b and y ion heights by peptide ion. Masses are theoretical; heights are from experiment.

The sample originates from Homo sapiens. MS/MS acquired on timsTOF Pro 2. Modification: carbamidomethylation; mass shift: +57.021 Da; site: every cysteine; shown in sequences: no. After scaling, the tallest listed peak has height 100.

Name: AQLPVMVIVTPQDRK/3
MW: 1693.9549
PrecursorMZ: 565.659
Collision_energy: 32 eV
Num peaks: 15
303.21 45 y2
418.24 49 y3
478.78 100 y8++
546.30 42 y4
593.83 86 y10++
643.35 57 y5
643.37 55 y11++
691.89 88 y12++
739.42 72 b7
744.40 71 y6
748.44 80 y13++
843.47 43 y7
956.55 61 y8
1055.62 42 y9
1186.66 57 y10

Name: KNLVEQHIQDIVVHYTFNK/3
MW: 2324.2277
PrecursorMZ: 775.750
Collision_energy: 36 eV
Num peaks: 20
356.23 51 b3
481.77 27 b8++
545.80 36 b9++
560.81 33 y9++
584.34 25 b5
603.32 43 b10++
682.35 100 y11++
709.39 32 b12++
809.39 23 y6
827.46 49 b14++
849.46 15 b7
871.45 38 y14++
908.46 35 y7
908.99 45 b15++
935.98 28 y15++
1033.05 17 b17++
1090.60 13 b9
1099.07 74 y18++
1120.61 11 y9
1363.70 20 y11

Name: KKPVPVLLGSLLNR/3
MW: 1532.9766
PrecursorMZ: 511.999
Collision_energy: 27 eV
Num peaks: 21
289.16 18 y2
325.22 34 b6++
381.77 31 b7++
386.74 35 y7++
402.25 19 y3
438.31 16 b8++
453.32 20 b4
466.82 30 b9++
510.33 28 b10++
515.33 23 y4
550.37 18 b5
602.36 35 y5
639.40 15 y12++
649.44 11 b6
659.38 100 y6
762.52 19 b7
772.47 34 y7
875.61 22 b8
885.55 16 y8
984.62 11 y9
1180.74 5 y11

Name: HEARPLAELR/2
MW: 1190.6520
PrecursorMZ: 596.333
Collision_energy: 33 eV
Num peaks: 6
267.11 89 b2
288.20 81 y2
698.42 36 y6
775.42 72 b7
904.46 100 b8
925.56 55 y8

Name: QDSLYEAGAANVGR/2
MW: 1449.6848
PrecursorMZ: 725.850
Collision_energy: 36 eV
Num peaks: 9
587.33 39 y6
607.27 100 b5
644.35 86 y7
736.31 51 b6
844.43 38 y9
864.37 36 b8
1007.49 46 y10
1120.57 34 y11
1207.61 44 y12

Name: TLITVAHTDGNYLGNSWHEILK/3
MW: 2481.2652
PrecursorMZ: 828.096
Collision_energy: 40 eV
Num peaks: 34
215.14 48 b2
328.22 38 b3
429.27 100 b4
505.27 95 b10++
528.34 38 b5
542.28 44 y9++
562.29 63 b11++
599.38 54 b6
639.38 25 y5
643.82 76 b12++
680.36 46 y11++
728.88 66 b14++
736.44 55 b7
823.40 39 y14++
825.46 34 y6
829.41 49 b16++
837.48 39 b8
873.93 48 y15++
912.49 42 y7
942.46 90 y16++
952.51 45 b9
977.97 96 y17++
1026.54 49 y8
1027.51 70 y18++
1078.03 89 y19++
1083.56 66 y9
1112.05 78 b20++
1123.57 30 b11
1134.57 56 y20++
1168.59 67 b21++
1196.64 46 y10
1286.64 23 b12
1399.72 47 b13
1530.77 35 y13

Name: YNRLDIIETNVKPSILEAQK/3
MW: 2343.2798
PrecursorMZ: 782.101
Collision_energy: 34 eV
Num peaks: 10
507.30 62 y9++
662.33 63 b5
666.35 65 b11++
788.45 79 y7
885.50 69 y8
888.49 84 b7
1000.05 100 b17++
1013.60 36 y9
1017.54 30 b8
1118.58 10 b9

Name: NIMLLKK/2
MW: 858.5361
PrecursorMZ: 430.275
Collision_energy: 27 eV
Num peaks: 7
275.21 70 y2
359.17 64 b3
388.29 54 y3
472.26 100 b4
501.38 91 y4
632.42 81 y5
745.50 36 y6

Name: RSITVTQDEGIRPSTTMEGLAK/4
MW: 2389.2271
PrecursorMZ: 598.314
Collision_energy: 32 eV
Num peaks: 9
557.34 45 b5
600.81 28 b11++
658.39 18 b6
680.87 58 y13++
745.39 46 y14++
786.45 31 b7
802.90 100 y15++
901.47 20 b8
1034.52 15 y10